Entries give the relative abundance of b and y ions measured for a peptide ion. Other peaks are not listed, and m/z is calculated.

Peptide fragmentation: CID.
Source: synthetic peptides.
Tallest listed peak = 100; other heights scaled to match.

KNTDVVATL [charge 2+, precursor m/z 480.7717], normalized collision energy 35
| 230.114 | 1 | b4^2;
| 233.150 | 43 | y2;
| 243.145 | 2 | b2;
| 304.187 | 29 | y3;
| 329.182 | 1 | b6^2;
| 344.193 | 1 | b3;
| 364.701 | 8 | b7^2;
| 403.255 | 20 | y4;
| 415.224 | 100 | b8^2;
| 459.220 | 3 | b4;
| 502.324 | 1 | y5;
| 558.288 | 33 | b5;
| 617.350 | 1 | y6;
| 657.357 | 68 | b6;
| 718.398 | 1 | y7;
| 728.394 | 75 | b7;
| 829.441 | 48 | b8;
| 832.441 | 1 | y8

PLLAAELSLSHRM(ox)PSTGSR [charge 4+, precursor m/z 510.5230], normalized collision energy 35
| 175.119 | 1 | y1;
| 211.144 | 27 | b2;
| 254.130 | 1 | y5^2;
| 262.151 | 1 | y2;
| 302.656 | 2 | y6^2;
| 303.152 | 1 | y8^3;
| 319.172 | 1 | y3;
| 324.228 | 8 | b3;
| 348.838 | 2 | y9^3;
| 376.174 | 1 | y7^2;
| 377.849 | 6 | y10^3;
| 395.265 | 5 | b4;
| 415.544 | 10 | y11^3;
| 420.220 | 4 | y4;
| 430.251 | 4 | b12^3;
| 454.224 | 16 | y8^2;
| 466.302 | 7 | b5;
| 479.262 | 16 | b13^3;
| 482.249 | 42 | y13^3;
| 507.252 | 1 | y5;
| 522.754 | 14 | y9^2;
| 525.263 | 6 | y14^3;
| 540.624 | 7 | b15^3;
| 548.942 | 33 | y15^3;
| 566.270 | 61 | y10^2;
| 566.822 | 61 | b11^2;
| 572.621 | 100 | y16^3;
| 593.314 | 4 | b17^3;
| 595.345 | 21 | b6;
| 604.305 | 32 | y6;
| 622.812 | 14 | y11^2;
| 644.872 | 5 | b12^2;
| 648.011 | 92 | y18^3;
| 666.328 | 45 | y12^2;
| 708.429 | 10 | b7;
| 718.390 | 2 | b13^2;
| 722.870 | 18 | y13^2;
| 751.340 | 1 | y7;
| 787.391 | 7 | y14^2;
| 795.461 | 3 | b8;
| 810.432 | 1 | b15^2;
| 822.910 | 15 | y15^2;
| 858.428 | 12 | y16^2;
| 860.956 | 1 | b16^2;
| 889.467 | 1 | b17^2;
| 908.545 | 1 | b9;
| 995.577 | 1 | b10

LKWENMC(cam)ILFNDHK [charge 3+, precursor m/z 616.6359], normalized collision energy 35
| 200.103 | 1 | y3^2;
| 242.186 | 5 | b2;
| 257.124 | 1 | y4^2;
| 279.158 | 1 | b4^2;
| 284.172 | 4 | y2;
| 330.659 | 2 | y5^2;
| 336.179 | 1 | b5^2;
| 387.201 | 4 | y6^2;
| 399.199 | 2 | y3;
| 428.266 | 2 | b3;
| 443.743 | 2 | y7^2;
| 481.715 | 3 | b7^2;
| 513.242 | 7 | y4;
| 523.758 | 13 | y8^2;
| 538.257 | 3 | b8^2;
| 557.308 | 4 | b4;
| 589.278 | 8 | y9^2;
| 594.799 | 12 | b9^2;
| 646.300 | 6 | y10^2;
| 660.310 | 17 | y5;
| 668.333 | 1 | b10^2;
| 671.351 | 1 | b5;
| 710.821 | 9 | y11^2;
| 725.354 | 2 | b11^2;
| 773.394 | 16 | y6;
| 782.868 | 1 | b12^2;
| 802.392 | 4 | b6;
| 803.861 | 100 | y12^2;
| 851.397 | 4 | b13^2;
| 867.908 | 2 | y13^2;
| 886.478 | 5 | y7;
| 962.422 | 4 | b7;
| 1046.509 | 5 | y8;
| 1075.506 | 5 | b8;
| 1177.549 | 1 | y9;
| 1188.590 | 1 | b9;
| 1291.592 | 1 | y10

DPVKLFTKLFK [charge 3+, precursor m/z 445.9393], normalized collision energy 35
| 147.113 | 4 | y1;
| 204.136 | 1 | y3^2;
| 213.087 | 9 | b2;
| 268.184 | 3 | y4^2;
| 277.171 | 1 | b5^2;
| 294.181 | 13 | y2;
| 312.155 | 11 | b3;
| 318.708 | 9 | y5^2;
| 392.242 | 20 | y6^2;
| 401.229 | 2 | b7^2;
| 407.265 | 10 | y3;
| 440.250 | 93 | b4;
| 448.784 | 4 | y7^2;
| 465.276 | 2 | b8^2;
| 521.818 | 5 | b9^2;
| 535.360 | 14 | y4;
| 553.334 | 27 | b5;
| 562.366 | 100 | y9^2;
| 595.353 | 16 | b10^2;
| 610.892 | 30 | y10^2;
| 636.408 | 14 | y5;
| 700.403 | 6 | b6;
| 783.476 | 7 | y6;
| 801.451 | 5 | b7;
| 896.560 | 9 | y7;
| 929.545 | 1 | b8;
| 1024.655 | 1 | y8

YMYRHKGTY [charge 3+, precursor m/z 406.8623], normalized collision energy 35
| 182.081 | 8 | y1;
| 283.129 | 4 | y2;
| 295.111 | 6 | b2;
| 303.156 | 1 | y5^2;
| 307.641 | 3 | b4^2;
| 340.150 | 2 | y3;
| 376.171 | 4 | b5^2;
| 381.206 | 3 | y6^2;
| 440.218 | 6 | b6^2;
| 462.738 | 100 | y7^2;
| 468.245 | 4 | y4;
| 468.729 | 4 | b7^2;
| 519.253 | 34 | b8^2;
| 528.258 | 68 | y8^2;
| 605.304 | 2 | y5;
| 751.334 | 1 | b5;
| 761.405 | 1 | y6;
| 879.429 | 1 | b6

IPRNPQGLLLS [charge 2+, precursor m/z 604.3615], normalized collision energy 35
| 211.144 | 1 | b2;
| 219.134 | 4 | y2;
| 332.218 | 2 | y3;
| 353.703 | 1 | b6^2;
| 367.245 | 2 | b3;
| 382.214 | 5 | b7^2;
| 438.756 | 32 | b8^2;
| 445.302 | 1 | y4;
| 481.288 | 21 | b4;
| 495.298 | 100 | b9^2;
| 499.293 | 1 | y9^2;
| 502.324 | 1 | y5;
| 547.819 | 14 | y10^2;
| 551.840 | 73 | b10^2;
| 578.341 | 1 | b5;
| 630.382 | 1 | y6;
| 706.399 | 8 | b6;
| 727.435 | 4 | y7;
| 763.421 | 7 | b7;
| 841.478 | 2 | y8;
| 876.505 | 24 | b8;
| 989.589 | 25 | b9;
| 997.579 | 2 | y9;
| 1094.632 | 1 | y10;
| 1102.673 | 1 | b10

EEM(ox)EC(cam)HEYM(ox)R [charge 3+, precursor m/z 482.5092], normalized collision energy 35
| 175.119 | 2 | y1;
| 243.112 | 1 | y3^2;
| 259.092 | 2 | b2;
| 307.634 | 1 | y4^2;
| 322.154 | 1 | y2;
| 376.163 | 16 | y5^2;
| 406.128 | 1 | b3;
| 416.634 | 1 | b6^2;
| 456.179 | 100 | y6^2;
| 485.218 | 1 | y3;
| 520.700 | 76 | y7^2;
| 535.170 | 1 | b4;
| 562.687 | 2 | b8^2;
| 594.218 | 18 | y8^2;
| 614.260 | 2 | y4;
| 695.201 | 1 | b5;
| 751.319 | 1 | y5

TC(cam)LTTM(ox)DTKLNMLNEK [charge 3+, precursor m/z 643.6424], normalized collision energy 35
| 195.603 | 1 | y3^2;
| 252.145 | 1 | y4^2;
| 262.086 | 9 | b2;
| 276.155 | 1 | y2;
| 317.665 | 1 | y5^2;
| 375.170 | 4 | b3;
| 390.198 | 1 | y3;
| 431.229 | 1 | y7^2;
| 476.217 | 1 | b4;
| 495.276 | 1 | y8^2;
| 503.282 | 1 | y4;
| 534.739 | 1 | b9^2;
| 545.800 | 6 | y9^2;
| 577.265 | 1 | b5;
| 591.281 | 1 | b10^2;
| 603.313 | 1 | y10^2;
| 634.323 | 7 | y5;
| 648.302 | 1 | b11^2;
| 676.831 | 3 | y11^2;
| 713.822 | 1 | b12^2;
| 724.300 | 1 | b6;
| 727.355 | 11 | y12^2;
| 748.366 | 3 | y6;
| 770.364 | 2 | b13^2;
| 777.879 | 42 | y13^2;
| 827.386 | 1 | b14^2;
| 834.421 | 100 | y14^2;
| 839.327 | 2 | b7;
| 861.450 | 2 | y7;
| 891.907 | 1 | b15^2;
| 914.436 | 4 | y15^2;
| 940.375 | 1 | b8;
| 989.545 | 1 | y8;
| 1068.470 | 1 | b9;
| 1090.593 | 1 | y9;
| 1181.554 | 1 | b10;
| 1205.620 | 1 | y10;
| 1295.597 | 1 | b11;
| 1352.655 | 1 | y11;
| 1426.637 | 1 | b12;
| 1539.722 | 1 | b13

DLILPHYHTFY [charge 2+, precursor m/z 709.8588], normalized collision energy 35
| 229.118 | 14 | b2;
| 329.150 | 5 | y2;
| 342.202 | 36 | b3;
| 345.203 | 1 | b6^2;
| 430.197 | 2 | y3;
| 434.193 | 3 | y6^2;
| 455.286 | 11 | b4;
| 482.719 | 10 | y7^2;
| 495.264 | 2 | b8^2;
| 539.261 | 10 | y8^2;
| 545.788 | 15 | b9^2;
| 552.339 | 1 | b5;
| 567.256 | 4 | y4;
| 595.803 | 22 | y9^2;
| 619.322 | 37 | b10^2;
| 652.345 | 5 | y10^2;
| 689.398 | 4 | b6;
| 730.320 | 4 | y5;
| 852.461 | 5 | b7;
| 867.378 | 5 | y6;
| 964.431 | 100 | y7;
| 989.520 | 10 | b8;
| 1077.515 | 31 | y8;
| 1090.568 | 10 | b9;
| 1190.599 | 5 | y9;
| 1237.636 | 1 | b10

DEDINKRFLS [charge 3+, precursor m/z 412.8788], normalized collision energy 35
| 219.134 | 8 | y2;
| 245.077 | 100 | b2;
| 325.703 | 11 | y5^2;
| 358.167 | 5 | b6^2;
| 360.104 | 34 | b3;
| 366.202 | 5 | y3;
| 382.724 | 33 | y6^2;
| 436.217 | 3 | b7^2;
| 439.266 | 76 | y7^2;
| 473.188 | 7 | b4;
| 509.751 | 37 | b8^2;
| 522.303 | 9 | y4;
| 561.301 | 44 | y9^2;
| 566.293 | 70 | b9^2;
| 587.231 | 2 | b5;
| 650.398 | 2 | y5;
| 715.326 | 1 | b6;
| 764.441 | 1 | y6;
| 871.427 | 1 | b7

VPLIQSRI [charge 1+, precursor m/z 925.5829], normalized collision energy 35
| 288.203 | 1 | y2;
| 310.213 | 8 | b3;
| 375.235 | 5 | y3;
| 423.297 | 17 | b4;
| 503.294 | 7 | y4;
| 551.355 | 26 | b5;
| 616.378 | 12 | y5;
| 638.387 | 8 | b6;
| 729.462 | 10 | y6;
| 794.488 | 100 | b7;
| 826.515 | 5 | y7

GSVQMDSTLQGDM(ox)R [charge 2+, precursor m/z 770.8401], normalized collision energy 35
| 244.129 | 10 | b3;
| 322.154 | 27 | y2;
| 372.188 | 7 | b4;
| 437.181 | 10 | y3;
| 462.216 | 1 | y8^2;
| 494.203 | 100 | y4;
| 503.228 | 16 | b5;
| 585.250 | 2 | y10^2;
| 618.255 | 19 | b6;
| 622.261 | 88 | y5;
| 649.279 | 34 | y11^2;
| 698.813 | 19 | y12^2;
| 705.287 | 12 | b7;
| 735.345 | 52 | y6;
| 742.329 | 3 | y13^2;
| 806.335 | 14 | b8;
| 836.393 | 34 | y7;
| 919.419 | 32 | b9;
| 923.425 | 53 | y8;
| 1038.452 | 72 | y9;
| 1047.478 | 52 | b10;
| 1104.499 | 6 | b11;
| 1169.493 | 48 | y10;
| 1219.526 | 13 | b12;
| 1297.551 | 34 | y11;
| 1366.561 | 5 | b13;
| 1396.620 | 1 | y12

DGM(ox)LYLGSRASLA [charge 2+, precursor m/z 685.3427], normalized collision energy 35
| 203.139 | 8 | y2;
| 290.171 | 8 | y3;
| 302.674 | 1 | y6^2;
| 320.091 | 15 | b3;
| 331.185 | 1 | y7^2;
| 361.208 | 9 | y4;
| 433.175 | 11 | b4;
| 469.259 | 2 | y9^2;
| 505.242 | 17 | b9^2;
| 517.309 | 22 | y5;
| 540.761 | 39 | b10^2;
| 584.277 | 94 | b11^2;
| 596.238 | 81 | b5;
| 599.318 | 11 | y11^2;
| 604.341 | 26 | y6;
| 627.829 | 24 | y12^2;
| 640.819 | 100 | b12^2;
| 661.363 | 86 | y7;
| 709.323 | 52 | b6;
| 766.344 | 17 | b7;
| 774.447 | 65 | y8;
| 853.376 | 11 | b8;
| 937.510 | 37 | y9;
| 1009.477 | 46 | b9;
| 1050.594 | 12 | y10;
| 1080.514 | 49 | b10;
| 1167.546 | 64 | b11;
| 1197.630 | 1 | y11